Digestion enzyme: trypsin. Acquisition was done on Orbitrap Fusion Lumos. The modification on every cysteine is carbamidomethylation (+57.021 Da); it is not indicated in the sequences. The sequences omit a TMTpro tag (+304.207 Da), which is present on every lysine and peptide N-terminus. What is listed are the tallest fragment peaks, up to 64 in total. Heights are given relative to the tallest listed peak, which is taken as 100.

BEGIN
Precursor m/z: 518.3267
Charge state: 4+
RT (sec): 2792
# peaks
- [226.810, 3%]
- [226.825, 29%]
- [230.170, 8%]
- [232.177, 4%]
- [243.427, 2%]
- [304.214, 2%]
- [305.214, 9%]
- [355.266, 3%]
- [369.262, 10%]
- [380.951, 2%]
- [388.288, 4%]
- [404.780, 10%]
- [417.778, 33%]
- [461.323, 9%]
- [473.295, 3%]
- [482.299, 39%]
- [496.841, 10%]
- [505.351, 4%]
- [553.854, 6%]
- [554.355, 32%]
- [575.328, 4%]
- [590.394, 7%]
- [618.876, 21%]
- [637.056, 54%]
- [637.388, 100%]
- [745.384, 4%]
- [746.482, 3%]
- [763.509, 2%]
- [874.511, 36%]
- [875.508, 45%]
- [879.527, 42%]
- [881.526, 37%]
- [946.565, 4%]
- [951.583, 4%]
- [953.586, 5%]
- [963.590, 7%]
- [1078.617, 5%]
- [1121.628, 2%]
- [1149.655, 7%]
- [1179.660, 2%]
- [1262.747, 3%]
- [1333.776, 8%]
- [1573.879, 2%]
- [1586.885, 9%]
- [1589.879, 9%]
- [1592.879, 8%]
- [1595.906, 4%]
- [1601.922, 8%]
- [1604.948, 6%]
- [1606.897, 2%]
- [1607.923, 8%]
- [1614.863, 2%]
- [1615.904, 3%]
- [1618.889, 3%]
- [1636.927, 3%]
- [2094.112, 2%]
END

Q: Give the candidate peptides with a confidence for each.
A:
1) KALADEAGVKR	very high, 99%

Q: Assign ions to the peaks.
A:
y2++: 304.214
tag ion: 305.214
b1++: 369.262
b2++: 404.780
y5++: 417.778
b3++: 461.323
y6-H2O++: 473.295
y6++: 482.299
b4++: 496.841
b5++: 554.355
y8++: 575.328
y2-NH3: 590.394
b6++: 618.876
y4-NH3: 746.482
y4: 763.509
y6-NH3: 946.565
y6: 963.590
y7: 1078.617
y8: 1149.655
y9: 1262.747
y10: 1333.776

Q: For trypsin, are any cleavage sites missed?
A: Yes; the enzyme missed 2, after K1 and K10.

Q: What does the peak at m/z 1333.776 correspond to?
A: The signal at m/z 1333.776 corresponds to y10, namely the last 10 residues (ALADEAGVKR), charge 1+.

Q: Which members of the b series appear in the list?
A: b1, b2, b3, b4, b5 and b6.